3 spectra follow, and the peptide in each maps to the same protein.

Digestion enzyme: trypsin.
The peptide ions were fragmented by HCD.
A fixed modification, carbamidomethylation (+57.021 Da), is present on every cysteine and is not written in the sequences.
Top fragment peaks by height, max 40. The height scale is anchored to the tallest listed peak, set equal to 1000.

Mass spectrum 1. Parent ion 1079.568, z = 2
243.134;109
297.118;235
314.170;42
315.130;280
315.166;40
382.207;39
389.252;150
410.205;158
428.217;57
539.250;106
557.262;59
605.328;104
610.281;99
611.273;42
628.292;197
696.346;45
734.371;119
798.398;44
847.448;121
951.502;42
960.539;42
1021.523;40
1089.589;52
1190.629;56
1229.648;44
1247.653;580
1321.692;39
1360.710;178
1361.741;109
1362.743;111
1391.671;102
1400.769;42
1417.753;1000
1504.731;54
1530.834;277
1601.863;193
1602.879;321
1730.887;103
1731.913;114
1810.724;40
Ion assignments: 389.252 -> y3, 605.328 -> y5, 734.371 -> y6, 847.448 -> y7, 960.539 -> y8, 1089.589 -> y9, 1190.629 -> y10, 1247.653 -> y11, 1360.710 -> y12, 1417.753 -> y13, 1530.834 -> y14, 1601.863 -> y15, 1730.887 -> y16, 315.130 -> b3, 428.217 -> b4, 557.262 -> b5, 628.292 -> b6, 798.398 -> b8, 1229.648 -> y11-H2O, 297.118 -> b3-H2O, 410.205 -> b4-H2O, 539.250 -> b5-H2O, 610.281 -> b6-H2O, 611.273 -> b6-NH3, 243.134 -> internal LE, 314.170 -> internal LEA, 1602.879 -> y15+i
Sequences that fit:
- EGQLEAIGLGTELLETDLTR	0.99

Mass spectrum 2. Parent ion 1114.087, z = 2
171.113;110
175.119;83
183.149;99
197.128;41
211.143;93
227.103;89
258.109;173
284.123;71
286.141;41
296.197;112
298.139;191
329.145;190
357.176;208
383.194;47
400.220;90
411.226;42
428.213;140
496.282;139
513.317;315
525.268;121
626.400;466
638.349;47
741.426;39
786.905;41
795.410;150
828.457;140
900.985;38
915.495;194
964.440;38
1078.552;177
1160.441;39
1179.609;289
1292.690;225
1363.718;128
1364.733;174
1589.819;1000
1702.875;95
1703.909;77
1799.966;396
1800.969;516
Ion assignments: 175.119 -> y1, 513.317 -> y4, 626.400 -> y5, 741.426 -> y6, 828.457 -> y7, 915.495 -> y8, 1078.552 -> y9, 1179.609 -> y10, 1292.690 -> y11, 1363.718 -> y12, 1589.819 -> y14, 795.410 -> y14(2+), 1799.966 -> y16, 171.113 -> b2, 357.176 -> b4, 428.213 -> b5, 525.268 -> b6, 638.349 -> b7, 496.282 -> y4-NH3, 786.905 -> y14-NH3(2+), 400.220 -> a5, 183.149 -> internal PL-CO, 211.143 -> internal PL, 227.103 -> internal PE, 258.109 -> internal AAD, 284.123 -> internal DAP, 298.139 -> internal PEA, 329.145 -> internal AADA, 411.226 -> internal LPEA, 1364.733 -> y12+i, 1800.969 -> y16+i
Sequences that fit:
- VAADAPLPEALTYSSDLPLQR	0.99

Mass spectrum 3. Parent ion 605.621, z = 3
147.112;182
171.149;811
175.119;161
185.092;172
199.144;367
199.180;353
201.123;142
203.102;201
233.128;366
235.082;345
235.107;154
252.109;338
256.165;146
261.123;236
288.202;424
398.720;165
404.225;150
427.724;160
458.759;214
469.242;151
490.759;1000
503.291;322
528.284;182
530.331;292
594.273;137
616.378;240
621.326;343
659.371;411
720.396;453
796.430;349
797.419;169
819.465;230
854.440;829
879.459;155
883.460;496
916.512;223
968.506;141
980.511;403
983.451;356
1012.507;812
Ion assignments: 175.119 -> y1, 288.202 -> y2, 530.331 -> y4, 659.371 -> y5, 796.430 -> y6, 398.720 -> y6(2+), 968.506 -> y8, 252.109 -> b2, 879.459 -> y7-H2O, 235.082 -> b2-NH3
Sequences that fit:
- NHDFEGFATHELEIR	0.99
Probably mixed in: VVGTPTQFSFK (2+, m/z 605.83): 147.112 -> y1, 199.144 -> b2, 256.165 -> b3, 528.284 -> y4, 854.440 -> y7, 1012.507 -> y9

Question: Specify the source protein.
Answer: Replication restart protein PriA (priA, A0A1Z3N3Z9, Bdellovibrio bacteriovorus).

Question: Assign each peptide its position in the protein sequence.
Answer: VAADAPLPEALTYSSDLPLQR (9-29), EGQLEAIGLGTELLETDLTR (424-443), NHDFEGFATHELEIR (558-572).

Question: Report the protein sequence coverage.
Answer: Sequence coverage is 8% (56 of 681 residues).